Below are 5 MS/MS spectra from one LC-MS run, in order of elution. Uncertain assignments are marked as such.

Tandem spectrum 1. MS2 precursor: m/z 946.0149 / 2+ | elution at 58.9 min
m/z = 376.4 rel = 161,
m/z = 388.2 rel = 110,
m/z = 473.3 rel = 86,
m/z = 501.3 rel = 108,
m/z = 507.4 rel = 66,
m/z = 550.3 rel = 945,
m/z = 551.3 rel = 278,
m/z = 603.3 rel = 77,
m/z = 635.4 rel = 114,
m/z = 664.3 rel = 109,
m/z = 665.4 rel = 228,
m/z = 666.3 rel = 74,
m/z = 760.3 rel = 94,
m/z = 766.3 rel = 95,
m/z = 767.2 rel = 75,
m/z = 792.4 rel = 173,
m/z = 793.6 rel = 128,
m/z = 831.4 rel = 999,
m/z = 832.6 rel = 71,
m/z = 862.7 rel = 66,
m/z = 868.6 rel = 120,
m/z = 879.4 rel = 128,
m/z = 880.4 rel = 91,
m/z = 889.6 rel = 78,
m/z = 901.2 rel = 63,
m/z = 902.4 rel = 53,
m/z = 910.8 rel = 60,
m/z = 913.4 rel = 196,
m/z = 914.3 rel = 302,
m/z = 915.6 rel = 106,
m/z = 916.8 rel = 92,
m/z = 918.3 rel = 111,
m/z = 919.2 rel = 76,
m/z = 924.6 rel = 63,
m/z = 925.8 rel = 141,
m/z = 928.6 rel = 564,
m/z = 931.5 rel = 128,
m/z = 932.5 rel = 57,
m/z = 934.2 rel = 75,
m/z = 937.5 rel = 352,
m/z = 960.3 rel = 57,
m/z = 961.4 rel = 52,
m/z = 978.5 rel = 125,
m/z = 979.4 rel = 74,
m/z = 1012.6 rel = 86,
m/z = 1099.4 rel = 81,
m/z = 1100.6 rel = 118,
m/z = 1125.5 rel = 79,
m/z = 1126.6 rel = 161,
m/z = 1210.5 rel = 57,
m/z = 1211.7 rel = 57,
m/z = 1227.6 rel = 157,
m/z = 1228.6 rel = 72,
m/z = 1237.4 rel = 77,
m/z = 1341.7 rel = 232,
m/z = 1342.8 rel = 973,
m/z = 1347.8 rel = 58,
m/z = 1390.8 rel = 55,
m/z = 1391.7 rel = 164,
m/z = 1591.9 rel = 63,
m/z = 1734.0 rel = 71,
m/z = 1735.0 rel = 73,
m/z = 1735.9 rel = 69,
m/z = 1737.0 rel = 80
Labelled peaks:
- 376.4: y1
- 388.2: b2
- 473.3: a3
- 501.3: b3
- 550.3: y3
- 551.3: y3 13C
- 664.3: b4
- 665.4: y4
- 666.3: y4 13C
- 766.3: y5
- 792.4: b5
- 879.4: b6
- 880.4: b6 13C
- 913.4: y6
- 937.5: prec-H2O²⁺
- 978.5: b7
- 979.4: b7 13C
- 1012.6: y7
- 1125.5: b8
- 1227.6: y9
- 1228.6: y9 13C
- 1341.7: b10
- 1390.8: y10
Leading candidate: [TMT6plex]-ASIYQSVFTN[Deamidated]SSK[TMT6plex] - 99%
Molecular formula: C79[13C]8H137N17[15N]2O27; Order not shown by the fragments: A1-S2

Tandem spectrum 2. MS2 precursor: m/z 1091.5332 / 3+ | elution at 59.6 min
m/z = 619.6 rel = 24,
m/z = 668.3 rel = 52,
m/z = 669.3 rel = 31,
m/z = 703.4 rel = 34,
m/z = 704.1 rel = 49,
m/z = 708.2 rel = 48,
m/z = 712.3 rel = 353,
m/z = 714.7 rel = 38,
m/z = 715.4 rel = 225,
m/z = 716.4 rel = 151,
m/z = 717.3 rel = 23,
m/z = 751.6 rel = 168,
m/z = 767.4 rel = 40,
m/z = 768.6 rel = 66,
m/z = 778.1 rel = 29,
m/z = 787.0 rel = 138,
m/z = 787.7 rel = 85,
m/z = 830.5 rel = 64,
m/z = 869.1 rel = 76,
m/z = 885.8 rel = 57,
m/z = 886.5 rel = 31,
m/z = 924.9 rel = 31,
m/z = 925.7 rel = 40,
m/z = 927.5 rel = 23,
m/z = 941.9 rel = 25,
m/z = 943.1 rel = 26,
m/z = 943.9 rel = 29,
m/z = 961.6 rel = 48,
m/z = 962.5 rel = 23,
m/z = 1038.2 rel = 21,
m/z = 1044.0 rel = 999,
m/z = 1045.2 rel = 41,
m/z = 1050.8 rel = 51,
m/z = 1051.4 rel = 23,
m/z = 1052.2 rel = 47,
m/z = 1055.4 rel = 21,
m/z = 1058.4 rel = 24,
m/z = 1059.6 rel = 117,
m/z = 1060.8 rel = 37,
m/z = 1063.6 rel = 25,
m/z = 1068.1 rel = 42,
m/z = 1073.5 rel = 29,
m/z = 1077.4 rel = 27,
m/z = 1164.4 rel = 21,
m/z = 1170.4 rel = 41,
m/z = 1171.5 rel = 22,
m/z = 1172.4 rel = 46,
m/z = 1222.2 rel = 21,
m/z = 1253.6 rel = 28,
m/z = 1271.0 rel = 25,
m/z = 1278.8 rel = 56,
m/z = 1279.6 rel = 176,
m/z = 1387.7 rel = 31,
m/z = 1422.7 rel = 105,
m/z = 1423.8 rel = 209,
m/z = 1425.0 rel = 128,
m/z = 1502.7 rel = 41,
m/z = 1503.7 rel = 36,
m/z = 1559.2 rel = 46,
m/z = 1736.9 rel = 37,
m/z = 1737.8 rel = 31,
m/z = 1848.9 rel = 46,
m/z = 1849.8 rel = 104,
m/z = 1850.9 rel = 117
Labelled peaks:
- 668.3: b4
- 712.3: y10²⁺
- 715.4: y4
- 751.6: b11²⁺
- 767.4: b5
- 768.6: y11²⁺
- 787.0: b12²⁺
- 830.5: y5
- 924.9: b14²⁺
- 927.5: b6
- 943.1: y14²⁺
- 961.6: y6
- 962.5: y6 13C
- 1170.4: b8
- 1171.5: b8 13C
- 1253.6: b9-H2O
- 1278.8: b20²⁺
- 1422.7: y10
- 1848.9: b14
Leading candidate: [TMT6plex]-HAMVVC[Carbamidomethyl]QDTDDAYIPLNHMDPNQK[TMT6plex] at M+2 - 98%
Molecular formula: C134[13C]8H222N36[15N]2O44S3; Taxon: Mus musculus; Order not shown by the fragments: H1-V4, Q7-D8, T9-D10, P15-H18, P21-K24

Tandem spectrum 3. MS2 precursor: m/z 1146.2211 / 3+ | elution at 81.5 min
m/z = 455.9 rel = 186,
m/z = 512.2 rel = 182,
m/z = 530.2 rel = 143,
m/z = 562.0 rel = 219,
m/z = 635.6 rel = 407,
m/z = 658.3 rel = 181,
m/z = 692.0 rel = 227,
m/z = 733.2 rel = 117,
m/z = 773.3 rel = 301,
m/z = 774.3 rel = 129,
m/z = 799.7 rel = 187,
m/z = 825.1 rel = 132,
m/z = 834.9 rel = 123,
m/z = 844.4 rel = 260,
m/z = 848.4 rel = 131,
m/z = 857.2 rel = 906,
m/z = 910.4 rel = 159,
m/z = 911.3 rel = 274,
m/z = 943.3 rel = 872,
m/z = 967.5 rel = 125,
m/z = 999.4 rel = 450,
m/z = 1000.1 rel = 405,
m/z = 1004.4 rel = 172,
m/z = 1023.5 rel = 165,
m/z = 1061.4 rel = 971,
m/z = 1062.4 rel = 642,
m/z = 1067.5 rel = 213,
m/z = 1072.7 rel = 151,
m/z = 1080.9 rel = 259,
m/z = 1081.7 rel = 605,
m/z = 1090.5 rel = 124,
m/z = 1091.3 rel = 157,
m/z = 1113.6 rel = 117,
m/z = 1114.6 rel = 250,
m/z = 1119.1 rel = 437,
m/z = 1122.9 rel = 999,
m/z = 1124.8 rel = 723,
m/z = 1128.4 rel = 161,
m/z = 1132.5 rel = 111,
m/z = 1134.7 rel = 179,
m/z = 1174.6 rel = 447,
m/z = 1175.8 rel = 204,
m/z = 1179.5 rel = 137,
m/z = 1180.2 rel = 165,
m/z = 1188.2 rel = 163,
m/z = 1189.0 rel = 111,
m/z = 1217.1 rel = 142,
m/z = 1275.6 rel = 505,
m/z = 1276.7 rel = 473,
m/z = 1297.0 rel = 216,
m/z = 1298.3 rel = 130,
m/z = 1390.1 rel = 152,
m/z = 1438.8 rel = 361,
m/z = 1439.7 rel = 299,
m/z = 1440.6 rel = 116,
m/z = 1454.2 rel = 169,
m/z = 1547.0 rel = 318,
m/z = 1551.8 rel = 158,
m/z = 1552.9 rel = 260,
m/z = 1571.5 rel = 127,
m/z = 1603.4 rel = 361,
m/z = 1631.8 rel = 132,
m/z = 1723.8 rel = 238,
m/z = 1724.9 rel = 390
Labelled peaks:
- 455.9: b7²⁺
- 512.2: b8²⁺ or y5-H2O
- 530.2: y5
- 562.0: b9²⁺
- 635.6: b10²⁺
- 658.3: y6 or b5
- 692.0: b11²⁺
- 773.3: b6
- 774.3: b6 13C
- 825.1: y15-H2O²⁺
- 844.4: y8
- 910.4: b7
- 943.3: b16²⁺
- 1000.1: b17²⁺
- 1004.4: y9
- 1023.5: b8
- 1061.4: y10
- 1062.4: y10 13C
- 1072.7: b18-H2O²⁺
- 1081.7: b18²⁺
- 1132.5: b19²⁺
- 1174.6: y11
- 1217.1: b21²⁺
- 1275.6: y12
- 1276.7: y12 13C
- 1297.0: b22²⁺
- 1390.1: y25²⁺ or b24²⁺
- 1438.8: y13
- 1439.7: y13 13C
- 1454.2: b25²⁺
- 1547.0: b27²⁺
- 1551.8: y14
- 1603.4: b28²⁺
- 1631.8: b29²⁺
- 1723.8: y16
Leading candidate: [TMT6plex]-VASGNDHLVM[Oxidation]LTN[Deamidated]DGDLYTLGC[Carbamidomethyl]GEQGQLGR - 70%; or [TMT6plex]-VASGNDHLVM[Oxidation]LTNDGDLYTLGC[Carbamidomethyl]GEQGQLGR at M+1 - 15%
Taxon: Mus musculus

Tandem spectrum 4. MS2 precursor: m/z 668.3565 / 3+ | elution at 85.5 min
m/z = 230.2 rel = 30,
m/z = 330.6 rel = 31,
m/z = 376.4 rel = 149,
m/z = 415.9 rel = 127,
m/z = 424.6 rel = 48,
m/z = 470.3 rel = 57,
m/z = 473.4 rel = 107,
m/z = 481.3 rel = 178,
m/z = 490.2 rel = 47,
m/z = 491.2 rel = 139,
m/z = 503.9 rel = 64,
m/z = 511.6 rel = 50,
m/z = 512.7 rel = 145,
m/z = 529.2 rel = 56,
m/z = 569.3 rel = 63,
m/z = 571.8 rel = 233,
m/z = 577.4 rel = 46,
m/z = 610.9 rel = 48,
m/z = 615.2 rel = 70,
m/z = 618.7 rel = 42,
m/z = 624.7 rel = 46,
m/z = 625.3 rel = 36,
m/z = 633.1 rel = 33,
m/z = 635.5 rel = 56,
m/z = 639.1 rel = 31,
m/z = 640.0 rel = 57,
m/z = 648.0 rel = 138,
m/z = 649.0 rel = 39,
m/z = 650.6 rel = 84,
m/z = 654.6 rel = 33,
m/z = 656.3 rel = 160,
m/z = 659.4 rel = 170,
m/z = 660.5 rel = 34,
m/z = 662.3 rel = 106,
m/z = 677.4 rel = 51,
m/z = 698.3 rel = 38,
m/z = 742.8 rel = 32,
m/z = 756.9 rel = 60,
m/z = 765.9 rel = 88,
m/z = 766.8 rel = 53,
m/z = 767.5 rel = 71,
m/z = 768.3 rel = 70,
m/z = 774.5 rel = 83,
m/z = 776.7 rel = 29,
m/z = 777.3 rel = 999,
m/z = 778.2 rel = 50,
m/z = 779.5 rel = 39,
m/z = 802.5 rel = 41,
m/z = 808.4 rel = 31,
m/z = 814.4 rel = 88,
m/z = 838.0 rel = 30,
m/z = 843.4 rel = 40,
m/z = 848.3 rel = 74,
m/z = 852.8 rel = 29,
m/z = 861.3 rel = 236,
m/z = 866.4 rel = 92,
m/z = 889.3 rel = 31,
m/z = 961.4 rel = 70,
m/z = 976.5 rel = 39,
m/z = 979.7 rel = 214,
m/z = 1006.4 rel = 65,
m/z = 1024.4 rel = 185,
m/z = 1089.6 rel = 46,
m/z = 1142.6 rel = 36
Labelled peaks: none made
Leading candidate: no confident match

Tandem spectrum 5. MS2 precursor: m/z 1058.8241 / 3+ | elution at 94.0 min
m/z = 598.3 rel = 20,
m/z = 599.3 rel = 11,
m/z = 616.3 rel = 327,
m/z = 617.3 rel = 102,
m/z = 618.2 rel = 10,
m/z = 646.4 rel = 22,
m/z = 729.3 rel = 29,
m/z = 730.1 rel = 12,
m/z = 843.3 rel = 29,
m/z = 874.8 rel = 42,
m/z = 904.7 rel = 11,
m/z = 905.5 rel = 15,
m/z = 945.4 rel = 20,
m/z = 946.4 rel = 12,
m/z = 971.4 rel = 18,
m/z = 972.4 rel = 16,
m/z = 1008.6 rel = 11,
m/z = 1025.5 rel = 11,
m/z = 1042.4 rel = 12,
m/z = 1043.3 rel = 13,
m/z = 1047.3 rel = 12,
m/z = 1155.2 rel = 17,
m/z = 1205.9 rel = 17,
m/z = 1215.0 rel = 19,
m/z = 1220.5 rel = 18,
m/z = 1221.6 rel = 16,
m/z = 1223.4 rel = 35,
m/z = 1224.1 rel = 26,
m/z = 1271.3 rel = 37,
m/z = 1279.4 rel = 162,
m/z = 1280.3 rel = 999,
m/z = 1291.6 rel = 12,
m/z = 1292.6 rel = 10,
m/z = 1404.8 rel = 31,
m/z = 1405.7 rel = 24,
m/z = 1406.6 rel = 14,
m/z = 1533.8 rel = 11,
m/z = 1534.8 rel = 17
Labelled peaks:
- 616.3: y5
- 617.3: y5 13C
- 646.4: b4
- 729.3: y6
- 730.1: y6 13C
- 843.3: y7
- 945.4: b7
- 946.4: b7 13C
- 1223.4: b20²⁺
- 1279.4: b21²⁺
- 1404.8: b12
- 1405.7: b12 13C
Leading candidate: [TMT6plex]-GMEVDIASGMAIEQM[Oxidation]C[Carbamidomethyl]YAQNIPTQDR at M+1 - 95%
Molecular formula: C128[13C]4H214N35[15N]O46S4; Taxon: Mus musculus; Order not shown by the fragments: G1-V4, D5-A7, S8-I12, E13-Q19, P22-R26

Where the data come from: The sample was prepared from Mus musculus. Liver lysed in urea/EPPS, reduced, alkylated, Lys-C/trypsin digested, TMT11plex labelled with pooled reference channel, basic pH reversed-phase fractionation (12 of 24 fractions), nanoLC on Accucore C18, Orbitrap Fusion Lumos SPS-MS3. Sample conditions: material: liver; strain: Collaborative Cross inbred strains (mixed); mixed: 10 Collaborative Cross mice of both sexes plus pooled reference channel. The protease here was trypsin. The mass spectrometer used was Orbitrap Fusion Lumos, with CID as the fragmentation method. Fragment masses are of low resolution, good to about 0.5 m/z.